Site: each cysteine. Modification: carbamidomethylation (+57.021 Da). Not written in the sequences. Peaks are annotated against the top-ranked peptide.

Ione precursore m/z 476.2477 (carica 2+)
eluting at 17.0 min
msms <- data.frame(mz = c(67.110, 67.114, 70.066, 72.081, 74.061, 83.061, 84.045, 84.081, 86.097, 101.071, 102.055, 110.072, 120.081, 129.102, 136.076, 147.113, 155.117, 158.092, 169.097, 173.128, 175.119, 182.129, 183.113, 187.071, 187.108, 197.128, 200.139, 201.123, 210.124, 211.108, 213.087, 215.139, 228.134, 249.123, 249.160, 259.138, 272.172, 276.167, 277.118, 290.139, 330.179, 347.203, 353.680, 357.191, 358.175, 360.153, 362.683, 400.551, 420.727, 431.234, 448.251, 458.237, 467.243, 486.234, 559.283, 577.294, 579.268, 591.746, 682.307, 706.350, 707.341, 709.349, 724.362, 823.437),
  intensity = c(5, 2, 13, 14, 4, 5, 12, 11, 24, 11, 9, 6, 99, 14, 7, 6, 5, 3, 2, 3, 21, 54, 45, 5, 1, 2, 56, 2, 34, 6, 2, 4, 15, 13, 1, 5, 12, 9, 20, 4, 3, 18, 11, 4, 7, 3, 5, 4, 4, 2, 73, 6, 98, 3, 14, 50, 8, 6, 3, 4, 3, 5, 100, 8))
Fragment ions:
* 175.119 = y1
* 276.167 = y2
* 347.203 = y3
* 448.251 = y4
* 577.294 = y5
* 724.362 = y6
* 362.683 = y6^2
* 823.437 = y7
* 228.134 = b2
* 158.092 = y1-17
* 259.138 = y2-17
* 330.179 = y3-17
* 559.283 = y5-18
* 706.350 = y6-18
* 707.341 = y6-17
* 353.680 = y6-18^2
* 210.124 = b2-18
* 211.108 = b2-17
* 357.191 = b3-18
* 358.175 = b3-17
* 486.234 = b4-18
* 101.071 = a1
* 200.139 = a2
* 467.243 = precursor-18^2
* 249.123 = FE-28 internal
* 277.118 = FE internal
* 72.081 = immonium V
* 74.061 = immonium T
* 84.045 = immonium E-18
* 102.055 = immonium E
* 120.081 = immonium F
Proposed peptide: QVFETATR (0.99)
Chemical formula: C41H66N12O14; Explained intensity: 73%; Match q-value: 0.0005; Neutral mass: 950.481 Da; Order not shown by the fragments: none

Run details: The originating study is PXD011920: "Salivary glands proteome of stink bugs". Protein cleavage by trypsin. Acquired on Q Exactive Plus.